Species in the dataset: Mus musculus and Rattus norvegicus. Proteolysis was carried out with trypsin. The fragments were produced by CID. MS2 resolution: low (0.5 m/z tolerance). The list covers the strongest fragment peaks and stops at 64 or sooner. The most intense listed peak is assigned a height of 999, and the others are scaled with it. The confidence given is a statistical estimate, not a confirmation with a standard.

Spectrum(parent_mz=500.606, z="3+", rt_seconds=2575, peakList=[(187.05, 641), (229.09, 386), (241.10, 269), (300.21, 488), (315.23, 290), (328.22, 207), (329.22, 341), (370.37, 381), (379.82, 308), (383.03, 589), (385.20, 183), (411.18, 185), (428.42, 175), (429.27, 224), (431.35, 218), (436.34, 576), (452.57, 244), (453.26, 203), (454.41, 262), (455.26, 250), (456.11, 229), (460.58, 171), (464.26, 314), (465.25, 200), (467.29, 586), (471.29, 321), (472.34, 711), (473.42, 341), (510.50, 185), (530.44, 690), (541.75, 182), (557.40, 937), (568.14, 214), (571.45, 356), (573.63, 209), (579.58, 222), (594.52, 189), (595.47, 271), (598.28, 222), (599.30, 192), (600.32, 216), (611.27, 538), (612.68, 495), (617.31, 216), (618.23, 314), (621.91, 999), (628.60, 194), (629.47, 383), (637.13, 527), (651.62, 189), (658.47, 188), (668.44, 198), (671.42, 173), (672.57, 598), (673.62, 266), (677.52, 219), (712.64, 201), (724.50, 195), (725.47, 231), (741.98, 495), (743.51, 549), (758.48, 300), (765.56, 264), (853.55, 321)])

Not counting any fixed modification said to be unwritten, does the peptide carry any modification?
No modification to report.

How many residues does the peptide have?
12 residues.

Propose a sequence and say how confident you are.
#1 QEEIEIEVVQRK (99%)

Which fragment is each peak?
241.10 [b2-NH3], 315.23 [y5^2+ or b5^2+], 379.82 [y6^2+], 431.35 [y3], 436.34 [y7^2+ or b7^2+], 530.44 [y4], 557.40 [y9^2+], 621.91 [y10^2+], 629.47 [y5], 677.52 [b11^2+ or y11-H2O^2+], 758.48 [y6]